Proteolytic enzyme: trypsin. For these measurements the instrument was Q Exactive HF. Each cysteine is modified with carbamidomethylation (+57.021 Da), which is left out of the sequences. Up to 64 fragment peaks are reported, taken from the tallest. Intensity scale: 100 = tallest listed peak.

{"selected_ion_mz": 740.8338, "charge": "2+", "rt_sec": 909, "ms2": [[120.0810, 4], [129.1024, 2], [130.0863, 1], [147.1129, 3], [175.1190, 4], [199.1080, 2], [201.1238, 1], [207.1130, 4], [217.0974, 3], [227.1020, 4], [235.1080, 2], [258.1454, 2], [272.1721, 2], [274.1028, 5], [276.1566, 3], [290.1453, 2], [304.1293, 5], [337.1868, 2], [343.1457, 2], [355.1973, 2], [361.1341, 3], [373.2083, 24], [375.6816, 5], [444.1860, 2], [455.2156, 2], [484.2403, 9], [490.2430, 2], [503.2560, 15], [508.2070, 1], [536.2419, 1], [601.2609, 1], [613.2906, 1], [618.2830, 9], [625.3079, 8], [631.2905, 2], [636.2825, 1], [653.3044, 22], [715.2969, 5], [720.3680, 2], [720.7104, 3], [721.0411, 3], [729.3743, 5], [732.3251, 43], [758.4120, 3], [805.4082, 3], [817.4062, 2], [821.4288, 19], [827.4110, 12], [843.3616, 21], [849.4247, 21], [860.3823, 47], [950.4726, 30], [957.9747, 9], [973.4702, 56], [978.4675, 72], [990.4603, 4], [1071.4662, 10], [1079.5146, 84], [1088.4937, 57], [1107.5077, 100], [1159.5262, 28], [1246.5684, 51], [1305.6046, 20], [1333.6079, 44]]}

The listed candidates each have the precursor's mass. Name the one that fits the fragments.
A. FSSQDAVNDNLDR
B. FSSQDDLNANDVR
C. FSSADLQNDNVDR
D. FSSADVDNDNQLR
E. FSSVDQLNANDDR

Answer: C
Matched b and y fragment ions: 6 for A, 6 for B, 13 for C, 8 for D and 7 for E.

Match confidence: near certain, 99%
Annotated peaks: Imm-F (120.0810); y1 (175.1190); a2 (207.1130); b2-H2O (217.0974); b2 (235.1080); int. SAD (274.1028); y2 (290.1453); b3-H2O (304.1293); int. SSAD (361.1341); y4 (503.2560); b5 (508.2070); y9-NH3++ (536.2419); y5-NH3 (601.2609); y5 (618.2830); y6-NH3 (715.2969); y6 (732.3251); y7-NH3 (843.3616); y7 (860.3823); y8 (973.4702); y9-NH3 (1071.4662); y9 (1088.4937); y10 (1159.5262); y11 (1246.5684); y12 (1333.6079)